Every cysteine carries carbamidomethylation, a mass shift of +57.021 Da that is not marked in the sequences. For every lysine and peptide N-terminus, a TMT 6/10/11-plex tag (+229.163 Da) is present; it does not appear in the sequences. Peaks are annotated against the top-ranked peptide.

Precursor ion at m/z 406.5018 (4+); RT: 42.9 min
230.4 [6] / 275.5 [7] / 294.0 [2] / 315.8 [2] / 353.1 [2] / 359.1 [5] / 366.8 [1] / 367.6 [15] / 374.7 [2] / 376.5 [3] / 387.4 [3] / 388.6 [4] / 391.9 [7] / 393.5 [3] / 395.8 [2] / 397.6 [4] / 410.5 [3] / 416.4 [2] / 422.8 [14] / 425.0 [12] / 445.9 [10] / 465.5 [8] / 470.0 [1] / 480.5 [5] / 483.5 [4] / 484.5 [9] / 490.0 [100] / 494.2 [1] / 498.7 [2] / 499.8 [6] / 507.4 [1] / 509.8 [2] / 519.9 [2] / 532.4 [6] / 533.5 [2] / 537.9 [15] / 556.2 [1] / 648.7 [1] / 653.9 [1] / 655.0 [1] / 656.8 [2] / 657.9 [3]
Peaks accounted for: 537.9 is y5++ | 367.6 is y2++ | 425.0 is y3++ | 445.9 is b5++ | 532.4 is b2-NH3+ | 533.5 is b2-NH3+ iso1
Suggested sequence: YRPEDKK (prob. 95%)
Chemical formula: C65[13C]12H126N15[15N]3O19 | Theoretical neutral mass: 1621.9760 Da | Precursor mass error: +1.3 ppm | Intensity explained: 21% | Cleavages seen: 3 of 6 | Species: Paratrimastix pyriformis | Neutral mass: 1621.978 Da | Residues the ladder does not order: Y1-R2, P3-E4

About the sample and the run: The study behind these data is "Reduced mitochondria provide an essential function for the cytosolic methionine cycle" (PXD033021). The analysed material came from Paratrimastix pyriformis. Sample details: material: cells; tmt channels: differential centrifugation subcellular fractions (LOPIT). The digest was prepared with trypsin. Instrument = Orbitrap Fusion; fragmentation = CID. Expect fragment mass errors of up to 0.5 m/z.